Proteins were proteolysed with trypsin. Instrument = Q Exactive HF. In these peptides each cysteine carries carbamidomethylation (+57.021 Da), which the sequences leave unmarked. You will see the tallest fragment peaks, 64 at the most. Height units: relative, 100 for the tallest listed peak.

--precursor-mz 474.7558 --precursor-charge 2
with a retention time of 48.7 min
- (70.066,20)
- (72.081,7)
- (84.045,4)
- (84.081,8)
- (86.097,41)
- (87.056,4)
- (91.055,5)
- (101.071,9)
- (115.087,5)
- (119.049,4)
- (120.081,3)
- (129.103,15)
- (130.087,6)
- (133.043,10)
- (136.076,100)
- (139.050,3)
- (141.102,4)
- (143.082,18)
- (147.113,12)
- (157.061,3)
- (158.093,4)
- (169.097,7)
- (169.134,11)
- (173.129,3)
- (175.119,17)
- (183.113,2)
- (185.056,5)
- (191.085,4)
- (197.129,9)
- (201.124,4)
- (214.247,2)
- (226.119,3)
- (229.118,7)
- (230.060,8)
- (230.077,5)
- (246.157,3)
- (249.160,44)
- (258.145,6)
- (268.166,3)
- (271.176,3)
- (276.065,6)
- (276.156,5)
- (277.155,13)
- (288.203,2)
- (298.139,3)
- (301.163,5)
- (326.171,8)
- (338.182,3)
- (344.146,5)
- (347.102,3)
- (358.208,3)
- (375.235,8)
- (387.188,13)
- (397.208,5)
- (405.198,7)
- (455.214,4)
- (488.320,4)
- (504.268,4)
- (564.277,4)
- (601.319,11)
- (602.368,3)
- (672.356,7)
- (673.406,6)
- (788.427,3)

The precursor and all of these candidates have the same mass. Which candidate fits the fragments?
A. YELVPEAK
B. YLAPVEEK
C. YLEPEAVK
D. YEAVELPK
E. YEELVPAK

B, that is, YLAPVEEK. Tally of matched b and y ions: 1 for A, 8 for B, 3 for C, 1 for D and 1 for E.

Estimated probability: 0.99
Ion assignments:
* 70.066 = P immonium
* 72.081 = V immonium
* 84.045 = E-18 immonium
* 84.081 = K-17 immonium
* 86.097 = L/I immonium
* 129.103 = y1-18
* 130.087 = y1-17
* 136.076 = Y immonium
* 141.102 = internal AP-28
* 147.113 = y1
* 169.097 = internal AP
* 169.134 = internal PV-28
* 197.129 = internal PV
* 201.124 = internal VE-28
* 229.118 = internal VE
* 249.160 = a2
* 258.145 = y2-18
* 268.166 = internal APV
* 276.156 = y2
* 277.155 = b2
* 301.163 = y5^2
* 326.171 = internal PVE
* 387.188 = y3-18
* 397.208 = internal APVE
* 405.198 = y3
* 455.214 = internal PVEE
* 504.268 = y4
* 601.319 = y5
* 672.356 = y6